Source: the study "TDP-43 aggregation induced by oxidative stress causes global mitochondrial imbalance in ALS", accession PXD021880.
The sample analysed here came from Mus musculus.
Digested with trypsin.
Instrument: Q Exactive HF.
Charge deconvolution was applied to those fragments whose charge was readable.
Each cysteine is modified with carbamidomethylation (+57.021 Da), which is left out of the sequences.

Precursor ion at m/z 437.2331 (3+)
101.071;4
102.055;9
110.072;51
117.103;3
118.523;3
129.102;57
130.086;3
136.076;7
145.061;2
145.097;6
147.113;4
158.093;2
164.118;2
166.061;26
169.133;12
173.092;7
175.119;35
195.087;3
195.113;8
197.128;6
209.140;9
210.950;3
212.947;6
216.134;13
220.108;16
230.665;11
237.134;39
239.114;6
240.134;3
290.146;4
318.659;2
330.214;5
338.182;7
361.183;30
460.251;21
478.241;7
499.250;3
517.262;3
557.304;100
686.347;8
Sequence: VHTASKEPVADR (high)
PTMs: none
Chemical formula: C55H92N18O19
Calculated mass: 1308.6786 Da
Explained intensity: 68%
Bonds covered: 8 of 11
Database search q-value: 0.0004
Protein's organism: Mus musculus
Order not fixed by the main ion series: V1-H2, A4-K6
Interpreted peaks:
102.06: imm E
110.07: imm H
145.10: int TA-CO
158.09: y1-NH3
169.13: int PV-CO
173.09: int TA
175.12: y1
197.13: int PV
209.14: a2
216.13: int SK
237.13: b2
239.11: int HT
290.15: y2
338.18: b3
361.18: y3
460.25: y4
478.24: b5-H2O
557.30: y5
686.35: y6